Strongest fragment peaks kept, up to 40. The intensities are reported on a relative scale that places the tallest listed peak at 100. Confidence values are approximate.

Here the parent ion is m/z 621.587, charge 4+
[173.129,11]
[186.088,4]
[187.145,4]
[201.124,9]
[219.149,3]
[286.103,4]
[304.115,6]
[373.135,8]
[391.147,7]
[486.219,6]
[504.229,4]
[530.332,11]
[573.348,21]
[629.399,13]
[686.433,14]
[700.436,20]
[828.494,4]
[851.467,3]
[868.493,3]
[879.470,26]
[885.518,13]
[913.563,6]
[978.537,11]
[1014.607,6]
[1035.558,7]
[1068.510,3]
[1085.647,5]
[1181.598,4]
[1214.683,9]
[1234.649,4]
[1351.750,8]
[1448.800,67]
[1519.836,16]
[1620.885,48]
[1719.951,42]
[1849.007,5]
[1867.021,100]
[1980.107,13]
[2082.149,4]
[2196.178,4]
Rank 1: ISSDTIFVTAPHEATGGIIGVNRK
Probability correct: 99%
Elemental formula: C109H179N31O35 | Cleavages seen: 15 of 23 | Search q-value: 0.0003 | Observed mass: 2482.319 Da | Order not fixed by the main ion series: I1-S2, D4-T5, G16-I18, G20-K24
Fragment assignments: {"y5": 573.35, "y6": 686.43, "y9": 913.56, "y10": 1014.61, "y11": 1085.65, "y12": 1214.68, "y13": 1351.75, "y14": 1448.80, "y15": 1519.84, "y16": 1620.89, "y17": 1719.95, "y18": 1867.02, "y19": 1980.11, "y21": 2196.18, "b2": 201.12, "b5": 504.23, "y17-H2O^2+": 851.47, "y18-H2O": 1849.01, "b5-H2O": 486.22, "a2": 173.13, "int(SDT-H2O)": 286.10, "int(SDT)": 304.12, "int(SSDT)": 391.15}

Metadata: The study's record names Spodoptera frugiperda and Trichoplusia ni. Cleaved with trypsin. Multiply charged fragments may be listed at their singly charged m/z, since the data were charge-deconvoluted.